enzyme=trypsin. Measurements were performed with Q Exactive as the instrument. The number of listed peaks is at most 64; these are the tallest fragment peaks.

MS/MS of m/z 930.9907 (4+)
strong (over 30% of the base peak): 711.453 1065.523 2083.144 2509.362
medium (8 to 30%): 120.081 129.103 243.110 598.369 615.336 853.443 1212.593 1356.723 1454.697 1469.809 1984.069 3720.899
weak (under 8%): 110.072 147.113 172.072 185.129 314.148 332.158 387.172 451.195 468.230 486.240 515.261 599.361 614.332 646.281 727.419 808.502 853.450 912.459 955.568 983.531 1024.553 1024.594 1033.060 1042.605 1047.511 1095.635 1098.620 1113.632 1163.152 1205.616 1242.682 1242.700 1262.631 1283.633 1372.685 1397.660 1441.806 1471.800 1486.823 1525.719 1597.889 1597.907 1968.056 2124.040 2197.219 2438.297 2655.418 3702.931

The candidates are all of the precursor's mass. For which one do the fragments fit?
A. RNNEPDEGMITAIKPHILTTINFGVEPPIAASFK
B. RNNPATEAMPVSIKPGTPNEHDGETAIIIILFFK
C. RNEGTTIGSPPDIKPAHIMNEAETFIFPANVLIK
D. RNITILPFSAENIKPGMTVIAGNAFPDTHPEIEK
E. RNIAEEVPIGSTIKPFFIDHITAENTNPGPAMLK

Candidate D. For the b and y ions, the match counts are 1 for A, 2 for B, 3 for C, 25 for D and 1 for E.

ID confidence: high, 99%
Fragment annotation:
* 110.072 = H immonium
* 120.081 = F immonium
* 129.103 = y1-H2O
* 147.113 = y1
* 172.072 = internal GN
* 185.129 = internal IA
* 243.110 = internal AGN
* 314.148 = internal AGNA
* 332.158 = internal PFS
* 387.172 = internal PGMT
* 451.195 = internal PDTH
* 486.240 = internal PGMTV
* 598.369 = b5
* 615.336 = y5
* 646.281 = internal PFSAEN
* 711.453 = b6
* 808.502 = b7
* 853.443 = y7
* 955.568 = b8
* 983.531 = b18-H2O²⁺
* 1024.594 = b9-H2O
* 1033.060 = b19-H2O²⁺
* 1042.605 = b9
* 1047.511 = y9-H2O
* 1065.523 = y9
* 1095.635 = b10-H2O
* 1098.620 = b20²⁺
* 1113.632 = b10
* 1212.593 = y10
* 1242.682 = b11
* 1283.633 = y11
* 1356.723 = b12
* 1397.660 = y12
* 1454.697 = y13
* 1469.809 = b13
* 1525.719 = y14
* 1597.907 = b14
* 1984.069 = b18
* 2083.144 = b19
* 2124.040 = y20
* 2438.297 = b23
* 2509.362 = b24